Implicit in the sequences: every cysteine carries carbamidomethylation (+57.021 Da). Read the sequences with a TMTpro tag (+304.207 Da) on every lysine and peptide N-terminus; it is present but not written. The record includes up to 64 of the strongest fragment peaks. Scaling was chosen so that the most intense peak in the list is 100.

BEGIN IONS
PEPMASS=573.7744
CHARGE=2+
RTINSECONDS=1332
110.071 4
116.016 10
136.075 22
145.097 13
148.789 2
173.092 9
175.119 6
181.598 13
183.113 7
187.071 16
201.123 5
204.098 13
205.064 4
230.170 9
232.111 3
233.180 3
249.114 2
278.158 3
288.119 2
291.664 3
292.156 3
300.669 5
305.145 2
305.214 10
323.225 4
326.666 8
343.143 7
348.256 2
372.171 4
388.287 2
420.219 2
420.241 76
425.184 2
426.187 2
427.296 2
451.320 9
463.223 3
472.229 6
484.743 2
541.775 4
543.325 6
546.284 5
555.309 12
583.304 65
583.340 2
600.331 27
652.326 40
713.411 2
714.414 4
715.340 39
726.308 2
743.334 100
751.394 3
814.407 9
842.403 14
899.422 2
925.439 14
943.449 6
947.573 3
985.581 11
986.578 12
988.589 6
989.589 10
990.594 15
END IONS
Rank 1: DYCVTAN (probable)
Modifications: only the fixed ones; Elemental formula: C42[13C]7H76N10[15N]2O17S; Calculated mass: 1145.5348 Da; Mass error: -0.5 ppm; Matched intensity: 61%; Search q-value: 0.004; Species: Mus musculus; Measured neutral mass: 1145.534 Da; Cleavage: one end was not made by the enzyme; Order taken from the database: A6-N7
Assignments: 136.075 -> immonium Y; 145.097 -> int TA-28; 173.092 -> int TA; 183.113 -> int VT-18; 187.071 -> y2-17; 201.123 -> int VT; 204.098 -> y2; 288.119 -> y3-17; 305.145 -> y3; 305.214 -> cleaved tag; 420.241 -> b1; 555.309 -> a2; 583.304 -> b2; 715.340 -> a3; 743.334 -> b3; 814.407 -> a4; 842.403 -> b4; 925.439 -> b5-18; 943.449 -> b5

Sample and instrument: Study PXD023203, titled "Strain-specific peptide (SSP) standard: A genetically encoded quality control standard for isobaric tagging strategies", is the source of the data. The biological source of the sample is Mus musculus. Enzymatic digestion was performed using trypsin. Acquired on Orbitrap Eclipse with HCD.